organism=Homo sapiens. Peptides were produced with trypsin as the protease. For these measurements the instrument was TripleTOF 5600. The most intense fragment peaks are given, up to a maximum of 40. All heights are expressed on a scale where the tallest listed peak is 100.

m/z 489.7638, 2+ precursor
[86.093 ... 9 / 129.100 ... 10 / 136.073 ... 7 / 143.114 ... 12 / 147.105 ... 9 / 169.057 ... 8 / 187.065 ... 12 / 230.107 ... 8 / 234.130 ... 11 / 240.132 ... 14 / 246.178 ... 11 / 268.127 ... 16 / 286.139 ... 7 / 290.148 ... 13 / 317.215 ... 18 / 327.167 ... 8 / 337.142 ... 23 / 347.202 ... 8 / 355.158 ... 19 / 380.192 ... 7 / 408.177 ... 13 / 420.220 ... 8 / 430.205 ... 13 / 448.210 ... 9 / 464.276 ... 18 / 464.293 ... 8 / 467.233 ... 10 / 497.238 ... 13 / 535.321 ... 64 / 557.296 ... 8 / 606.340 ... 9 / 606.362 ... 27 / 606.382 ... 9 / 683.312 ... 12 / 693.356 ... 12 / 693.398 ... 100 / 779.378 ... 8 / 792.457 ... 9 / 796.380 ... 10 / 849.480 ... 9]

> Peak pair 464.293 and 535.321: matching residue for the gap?
The residue mass of alanine (A) is 71.037, which matches the gap of 71.028.

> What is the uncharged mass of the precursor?
(m/z − 1.00728) × 2 = 977.513 Da.

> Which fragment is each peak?
129.100 is y1-H2O, 246.178 is y2, 268.127 is b3-H2O, 286.139 is b3, 290.148 is int(AAF), 317.215 is y3, 347.202 is y7(2+), 355.158 is b4-H2O, 464.293 is y4, 497.238 is b6-H2O, 535.321 is y5, 606.362 is y6, 693.398 is y7, 792.457 is y8, 849.480 is y9

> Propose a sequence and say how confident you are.
  EGVSAAFAVK 99%